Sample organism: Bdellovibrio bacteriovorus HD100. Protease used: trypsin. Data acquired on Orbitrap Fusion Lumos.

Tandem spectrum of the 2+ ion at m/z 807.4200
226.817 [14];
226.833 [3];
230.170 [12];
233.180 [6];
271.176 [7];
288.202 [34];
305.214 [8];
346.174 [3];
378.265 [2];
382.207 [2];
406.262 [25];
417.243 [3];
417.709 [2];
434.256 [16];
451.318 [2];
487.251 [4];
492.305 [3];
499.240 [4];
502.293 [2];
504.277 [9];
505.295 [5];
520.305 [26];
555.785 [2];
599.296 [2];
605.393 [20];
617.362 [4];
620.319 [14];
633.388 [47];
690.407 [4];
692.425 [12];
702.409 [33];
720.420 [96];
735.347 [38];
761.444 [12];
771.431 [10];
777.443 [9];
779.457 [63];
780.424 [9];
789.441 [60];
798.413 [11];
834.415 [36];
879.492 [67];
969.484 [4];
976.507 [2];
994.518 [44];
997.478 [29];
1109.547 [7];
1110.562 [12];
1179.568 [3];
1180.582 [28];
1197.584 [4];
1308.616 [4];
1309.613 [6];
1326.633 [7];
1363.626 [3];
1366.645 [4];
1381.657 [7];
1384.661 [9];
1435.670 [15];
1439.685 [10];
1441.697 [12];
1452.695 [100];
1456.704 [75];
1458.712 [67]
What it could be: {"[TMTpro]-EADDVYISELR": "99%"}
Mods: a TMTpro tag on the N-terminus
Formula: C64[13C]7H113N15[15N]2O25
Monoisotopic mass: 1612.8269 Da
Protein match: GMP synthase [glutamine-hydrolyzing] (guaA, Q6MLD2)
Measured neutral mass: 1612.825 Da
Order not shown by the fragments: L10-R11
Peak annotations: 271.18 is y2-NH3, 288.20 is y2, 305.21 is intact tag, 382.21 is y6-NH3^2, 406.26 is a1, 417.24 is y3, 434.26 is b1, 487.25 is y4-NH3, 504.28 is y4, 505.30 is b2, 617.36 is y5, 620.32 is b3, 735.35 is b4, 780.42 is y6, 798.41 is prec-H2O^2, 834.42 is b5, 879.49 is y7, 969.48 is a6, 976.51 is y8-H2O, 994.52 is y8, 997.48 is b6, 1109.55 is y9, 1110.56 is b7, 1180.58 is y10, 1197.58 is b8, 1308.62 is b9-H2O, 1309.61 is b9-H2O+i, 1326.63 is b9